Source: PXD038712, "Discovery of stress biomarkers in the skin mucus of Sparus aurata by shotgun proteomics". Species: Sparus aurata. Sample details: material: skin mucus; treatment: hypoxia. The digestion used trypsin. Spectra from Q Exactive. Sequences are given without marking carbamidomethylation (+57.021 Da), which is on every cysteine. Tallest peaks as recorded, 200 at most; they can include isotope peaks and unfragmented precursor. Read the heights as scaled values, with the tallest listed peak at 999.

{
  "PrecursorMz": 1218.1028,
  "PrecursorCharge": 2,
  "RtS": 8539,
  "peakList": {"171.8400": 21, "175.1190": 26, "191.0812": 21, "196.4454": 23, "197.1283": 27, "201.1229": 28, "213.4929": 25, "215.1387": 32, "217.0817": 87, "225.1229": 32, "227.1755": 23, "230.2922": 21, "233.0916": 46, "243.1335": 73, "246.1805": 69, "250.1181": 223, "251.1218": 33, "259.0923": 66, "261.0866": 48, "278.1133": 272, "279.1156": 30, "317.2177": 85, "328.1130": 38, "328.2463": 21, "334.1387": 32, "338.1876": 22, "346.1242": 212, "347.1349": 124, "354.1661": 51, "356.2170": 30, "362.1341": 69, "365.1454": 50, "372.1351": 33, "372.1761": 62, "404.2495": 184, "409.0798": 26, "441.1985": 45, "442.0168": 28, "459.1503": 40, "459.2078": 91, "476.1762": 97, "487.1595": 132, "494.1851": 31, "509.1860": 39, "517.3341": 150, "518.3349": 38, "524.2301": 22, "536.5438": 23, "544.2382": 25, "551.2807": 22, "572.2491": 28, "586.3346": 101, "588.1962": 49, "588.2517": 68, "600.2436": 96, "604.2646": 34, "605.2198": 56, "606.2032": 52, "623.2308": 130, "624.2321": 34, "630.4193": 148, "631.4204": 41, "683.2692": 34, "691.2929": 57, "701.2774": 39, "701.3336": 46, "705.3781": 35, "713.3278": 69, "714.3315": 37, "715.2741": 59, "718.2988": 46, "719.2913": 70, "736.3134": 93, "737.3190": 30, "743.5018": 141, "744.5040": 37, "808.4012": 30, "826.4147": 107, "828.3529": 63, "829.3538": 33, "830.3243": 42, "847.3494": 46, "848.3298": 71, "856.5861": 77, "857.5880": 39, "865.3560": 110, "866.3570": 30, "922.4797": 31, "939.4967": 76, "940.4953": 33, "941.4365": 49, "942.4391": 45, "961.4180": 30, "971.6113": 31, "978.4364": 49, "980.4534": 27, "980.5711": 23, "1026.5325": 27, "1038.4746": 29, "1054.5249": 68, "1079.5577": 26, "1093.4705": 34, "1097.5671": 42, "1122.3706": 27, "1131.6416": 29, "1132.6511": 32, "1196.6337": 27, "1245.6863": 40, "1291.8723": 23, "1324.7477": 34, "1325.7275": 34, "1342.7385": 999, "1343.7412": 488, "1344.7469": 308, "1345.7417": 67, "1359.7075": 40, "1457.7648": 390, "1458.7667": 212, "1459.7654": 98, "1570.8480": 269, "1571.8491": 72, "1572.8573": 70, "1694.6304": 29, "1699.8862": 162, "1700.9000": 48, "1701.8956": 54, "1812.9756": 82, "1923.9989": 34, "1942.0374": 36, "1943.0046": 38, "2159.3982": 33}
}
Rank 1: NYSEELELDPNCDILLLSAVK (prob. 99%)
Formula: C106H171N25O38S; Precursor mass error: -1.1 ppm; Backbone bonds with an ion: 18 of 20; Measured neutral mass: 2434.191 Da
What each peak is:
- int LS, 201.1229
- int EL-CO, 215.1387
- int SE, 217.0817
- int EL-H2O, 225.1229
- int IL, 227.1755
- int EL, 243.1335
- y2, 246.1805
- a2, 250.1181
- a2 isotope, 251.1218
- int EE, 259.0923
- b2-NH3, 261.0866
- b2, 278.1133
- b2 isotope, 279.1156
- y3, 317.2177
- int SEE-H2O, 328.1130
- int SEE, 346.1242
- b3-H2O, 347.1349
- int EEL-H2O, 354.1661
- int LEL, 356.2170
- b3, 365.1454
- int PNC, 372.1351
- int EEL, 372.1761
- y4, 404.2495
- int SEEL, 459.2078
- b4-H2O, 476.1762
- int DPNC, 487.1595
- b4, 494.1851
- int YSEE, 509.1860
- y5, 517.3341
- y5 isotope, 518.3349
- int PNCDI, 600.2436
- b5-H2O, 605.2198
- b5-NH3, 606.2032
- b5, 623.2308
- b5 isotope, 624.2321
- y6, 630.4193
- y6 isotope, 631.4204
- int PNCDIL, 713.3278
- int PNCDIL isotope, 714.3315
- b6-H2O, 718.2988
- b6-NH3, 719.2913
- b6, 736.3134
- b6 isotope, 737.3190
- y7, 743.5018
- y7 isotope, 744.5040
- b7-H2O, 847.3494
- b7-NH3, 848.3298
- y8, 856.5861
- y8 isotope, 857.5880
- b7, 865.3560
- b7 isotope, 866.3570
- b8-NH3, 961.4180
- y9, 971.6113
- b8, 978.4364
- y19^2, 1079.5577
- b9, 1093.4705
- y10, 1131.6416
- y10 isotope, 1132.6511
- y11, 1245.6863
- y12, 1342.7385
- y12 isotope, 1343.7412
- y12 2nd isotope, 1344.7469
- y12 3rd isotope, 1345.7417
- y13, 1457.7648
- y13 isotope, 1458.7667
- y13 2nd isotope, 1459.7654
- y14, 1570.8480
- y14 isotope, 1571.8491
- y14 2nd isotope, 1572.8573
- y15, 1699.8862
- y15 isotope, 1700.9000
- y15 2nd isotope, 1701.8956
- y16, 1812.9756
- y17-H2O, 1923.9989